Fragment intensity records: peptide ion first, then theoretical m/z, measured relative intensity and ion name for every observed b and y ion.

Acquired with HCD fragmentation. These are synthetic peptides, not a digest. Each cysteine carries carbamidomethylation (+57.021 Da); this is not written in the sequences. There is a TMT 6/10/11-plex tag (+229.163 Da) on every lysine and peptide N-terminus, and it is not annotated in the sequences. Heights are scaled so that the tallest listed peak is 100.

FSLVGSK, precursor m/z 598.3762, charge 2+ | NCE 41
	376.276,47 [y1]
	377.239,62 [b1]
	463.308,28 [y2]
	464.271,100 [b2]
	520.329,96 [y3]
	577.355,86 [b3]
	619.398,51 [y4]
	676.423,46 [b4]
	732.482,21 [y5]
	733.445,20 [b5]
	819.514,46 [y6]

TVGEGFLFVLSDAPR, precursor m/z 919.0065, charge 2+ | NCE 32
	272.172,11 [y2]
	331.218,33 [b1]
	343.209,100 [y3]
	430.286,22 [b2]
	616.350,22 [b4]
	820.440,11 [b6]
	933.524,22 [b7]
	1080.593,11 [b8]
	1179.661,11 [b9]
	1221.663,11 [y11]
	1407.727,22 [y13]
	1494.804,33 [b12]
	1506.795,11 [y14]

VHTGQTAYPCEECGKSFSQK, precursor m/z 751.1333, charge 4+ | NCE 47
	233.652,29 [b2 2+]
	284.176,27 [b3 2+]
	312.687,41 [b4 2+]
	329.239,75 [b1]
	376.276,38 [y1]
	376.716,71 [b5 2+]
	413.237,5 [y5 2+]
	427.240,21 [b6 2+]
	462.759,11 [b7 2+]
	466.298,100 [b2]
	504.334,14 [y2]
	567.345,25 [b3]
	591.366,23 [y3]
	591.866,2 [y6 2+]
	620.377,9 [y7 2+]
	624.367,46 [b4]
	700.392,11 [y8 2+]
	738.435,11 [y4]
	752.425,20 [b5]
	764.913,5 [y9 2+]
	825.467,20 [y5]
	829.435,5 [y10 2+]
	853.473,7 [b6]
	909.450,7 [y11 2+]
	924.510,7 [b7]
	957.976,5 [y12 2+]

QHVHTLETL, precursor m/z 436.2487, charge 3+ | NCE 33
	132.102,71 [y1]
	233.150,32 [y2]
	248.147,6 [b2 2+]
	297.682,5 [b3 2+]
	358.229,14 [b1]
	366.211,83 [b4 2+]
	416.735,100 [b5 2+]
	473.277,37 [b6 2+]
	495.288,49 [b2]
	537.798,69 [b7 2+]
	588.322,8 [b8 2+]
	594.356,58 [b3]
	731.415,11 [b4]

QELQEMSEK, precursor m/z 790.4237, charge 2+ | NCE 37
	358.229,61 [b1]
	376.276,67 [y1]
	487.271,100 [b2]
	505.318,20 [y2]
	592.350,42 [y3]
	600.355,47 [b3]
	723.391,43 [y4]
	728.414,48 [b4]
	852.433,31 [y5]
	857.457,54 [b5]
	980.492,24 [y6]
	988.497,23 [b6]
	1075.529,9 [b7]
	1093.576,25 [y7]
	1204.572,18 [b8]
	1222.619,30 [y8]

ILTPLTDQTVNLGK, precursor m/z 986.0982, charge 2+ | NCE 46
	343.254,100 [b1]
	376.276,16 [y1]
	433.297,23 [y2]
	456.338,47 [b2]
	546.381,10 [y3]
	557.386,25 [b3]
	660.424,10 [y4]
	759.493,4 [y5]
	767.523,5 [b5]
	860.540,2 [y6]
	868.570,1 [b6]
	983.597,3 [b7]
	988.599,1 [y7]
	1111.656,1 [b8]